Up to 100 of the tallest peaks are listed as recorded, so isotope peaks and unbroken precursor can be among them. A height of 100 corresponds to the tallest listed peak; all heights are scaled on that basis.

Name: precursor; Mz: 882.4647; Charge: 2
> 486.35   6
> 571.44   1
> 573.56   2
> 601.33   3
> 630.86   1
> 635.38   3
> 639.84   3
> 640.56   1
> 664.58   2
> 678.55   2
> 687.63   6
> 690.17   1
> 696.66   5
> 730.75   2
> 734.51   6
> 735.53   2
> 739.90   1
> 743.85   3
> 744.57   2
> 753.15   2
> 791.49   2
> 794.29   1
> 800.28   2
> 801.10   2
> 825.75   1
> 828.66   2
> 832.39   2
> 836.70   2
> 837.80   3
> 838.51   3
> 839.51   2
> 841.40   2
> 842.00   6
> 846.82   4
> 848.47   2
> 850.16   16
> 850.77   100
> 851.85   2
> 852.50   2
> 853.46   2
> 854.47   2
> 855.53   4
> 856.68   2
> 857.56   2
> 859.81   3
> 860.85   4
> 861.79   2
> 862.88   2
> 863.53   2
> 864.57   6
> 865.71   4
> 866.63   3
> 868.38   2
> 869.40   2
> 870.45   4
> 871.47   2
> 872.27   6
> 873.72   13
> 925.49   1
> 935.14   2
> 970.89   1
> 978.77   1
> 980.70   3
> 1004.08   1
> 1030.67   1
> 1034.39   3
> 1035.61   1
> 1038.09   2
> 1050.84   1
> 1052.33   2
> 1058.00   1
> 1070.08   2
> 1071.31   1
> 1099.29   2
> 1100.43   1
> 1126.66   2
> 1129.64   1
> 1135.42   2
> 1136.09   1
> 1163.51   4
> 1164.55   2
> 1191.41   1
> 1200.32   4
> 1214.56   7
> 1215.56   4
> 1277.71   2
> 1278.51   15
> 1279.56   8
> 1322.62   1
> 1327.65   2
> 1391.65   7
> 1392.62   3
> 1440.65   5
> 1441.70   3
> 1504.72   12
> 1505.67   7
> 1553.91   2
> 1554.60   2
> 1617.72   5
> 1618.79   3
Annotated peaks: 486.35 is y_4, 601.33 is y_5 +D, 635.38 is b_5, 848.47 is b_8 +VGG, 1034.39 is b_10 +SV, 1163.51 is b_11 +E, 1278.51 is b_12 +D, 1391.65 is b_13 +L, 1504.72 is b_14 +I, 1617.72 is b_15 +L, 873.72 is prec-H2O 2+, 1164.55 is b_11 isotope, 1279.56 is b_12 isotope, 1392.62 is b_13 isotope, 1505.67 is b_14 isotope, 1618.79 is b_15 isotope
Top hit: RTM[Oxidation]TEVGGSVEDLILK [99%]
Modifications: oxidation on M3; Molecular formula: C74H130N20O27S; Intensity explained: 23%; Observed mass: 1762.915 Da; Order taken from the database: R1-E5, V6-G8, S9-V10

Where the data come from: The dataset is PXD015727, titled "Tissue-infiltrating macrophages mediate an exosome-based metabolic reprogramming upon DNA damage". Sample origin: Mus musculus. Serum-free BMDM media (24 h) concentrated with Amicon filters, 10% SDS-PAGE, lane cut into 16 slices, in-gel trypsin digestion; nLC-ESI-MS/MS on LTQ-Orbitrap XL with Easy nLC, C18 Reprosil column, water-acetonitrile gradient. The sample: run type: fraction series; material: bone marrow-derived macrophage conditioned medium; medium: serum-free medium; time: 24 hours culture; extract: SDS-PAGE gel slices, in-gel trypsin digest. Protease: trypsin. Fragment masses are of low resolution, good to about 0.5 m/z.